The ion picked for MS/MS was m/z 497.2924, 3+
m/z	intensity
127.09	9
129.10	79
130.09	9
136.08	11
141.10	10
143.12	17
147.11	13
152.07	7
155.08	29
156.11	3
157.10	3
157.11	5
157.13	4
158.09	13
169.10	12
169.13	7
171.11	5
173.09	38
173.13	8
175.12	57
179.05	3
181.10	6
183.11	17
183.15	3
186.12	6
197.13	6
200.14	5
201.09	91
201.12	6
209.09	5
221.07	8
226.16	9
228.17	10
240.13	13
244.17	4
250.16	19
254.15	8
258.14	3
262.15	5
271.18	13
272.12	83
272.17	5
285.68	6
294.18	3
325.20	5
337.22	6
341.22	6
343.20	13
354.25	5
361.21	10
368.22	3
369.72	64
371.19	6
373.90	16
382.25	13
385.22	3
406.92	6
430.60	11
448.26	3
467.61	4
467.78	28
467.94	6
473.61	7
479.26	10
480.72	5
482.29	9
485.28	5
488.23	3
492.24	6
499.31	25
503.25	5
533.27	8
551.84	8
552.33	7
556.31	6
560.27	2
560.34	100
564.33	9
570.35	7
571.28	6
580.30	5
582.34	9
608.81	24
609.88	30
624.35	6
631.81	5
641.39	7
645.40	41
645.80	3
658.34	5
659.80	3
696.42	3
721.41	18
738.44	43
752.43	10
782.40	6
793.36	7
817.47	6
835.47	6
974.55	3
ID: AEAVKGPVPAAPARR (99%)
Chemical formula: C65H112N22O18
Monoisotopic mass: 1488.8525 Da
Precursor mass error: +1.9 ppm
Explained intensity: 68%
Cleavages seen: 10 of 14
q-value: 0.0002
From protein: Periaxin (PRX, Q9BXM0)
Species: Homo sapiens
Precursor neutral mass: 1488.855 Da
Order taken from the database: K5-G6, P7-V8, P12-R14
Assigned peaks: y1 = 175.12, y4 = 499.31, y4++ = 250.16, y5 = 570.35, y5++ = 285.68, y6 = 641.39, y7 = 738.44, y7++ = 369.72, y9++ = 467.78, y11++ = 560.34, y12++ = 609.88, y12+++ = 406.92, y13++ = 645.40, y13+++ = 430.60, y14+++ = 473.61, b2 = 201.09, b3 = 272.12, b4 = 371.19, b6 = 556.31, b8 = 752.43, y1-H2O = 157.11, y1-NH3 = 158.09, y4-NH3 = 482.29, y6-NH3 = 624.35, y7-NH3 = 721.41, y7-NH3++ = 361.21, y10-NH3 = 974.55, a2 = 173.09, a4 = 343.20, int GP-CO = 127.09, int PA-CO = 141.10, int AV-CO = 143.12, int GP = 155.08, int PA = 169.10, int PV-CO = 169.13, int AV = 171.11, int KG = 186.12, int PV = 197.13, int VK = 228.17, int PAA = 240.13, int GPV = 254.15, int PVP = 294.18, int PAR = 325.20, int VKGP = 382.25, int PAAPAR = 564.33

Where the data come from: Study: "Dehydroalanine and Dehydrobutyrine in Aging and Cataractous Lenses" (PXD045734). The sample was prepared from Homo sapiens. Recorded for this sample: material: lens fiber cells; extract: urea-insoluble fraction. The digesting enzyme was trypsin. The mass spectrometer used was Q Exactive, with HCD as the fragmentation method.